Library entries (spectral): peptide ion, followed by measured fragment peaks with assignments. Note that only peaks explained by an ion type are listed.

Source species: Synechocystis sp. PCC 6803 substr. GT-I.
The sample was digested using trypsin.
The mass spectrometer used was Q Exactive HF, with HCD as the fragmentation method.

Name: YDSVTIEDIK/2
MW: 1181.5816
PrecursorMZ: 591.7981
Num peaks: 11
136.076 100 immonium Y
251.102 41 a2
260.197 25 y2
279.098 42 b2
348.120 13 b3-H2O
366.130 10 b3
504.266 9 y4
617.350 11 y5
718.400 58 y6
904.503 44 y8
1019.533 12 y9
Reliability: confident, 99%

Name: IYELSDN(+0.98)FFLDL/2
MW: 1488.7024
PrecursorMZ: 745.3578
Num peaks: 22
120.081 100 immonium F
132.102 50 y1
136.076 23 immonium Y
183.113 4 int. LS-H2O
201.124 42 int. LS
229.118 49 y2-H2O
233.165 28 int. FL-CO
247.129 98 y2
249.160 36 a2
261.160 18 int. FL
277.155 35 b2
293.113 14 int. YE
376.187 22 int. FLD
406.197 49 b3
410.171 9 int. N(+0.98)FF
465.162 9 int. SDN(+0.98)F
519.281 11 b4
523.256 4 int. N(+0.98)FFL
525.197 4 int. DN(+0.98)FF
965.423 3 b8-H2O
983.436 11 b8
1130.507 4 b9
Reliability: fairly confident, 95%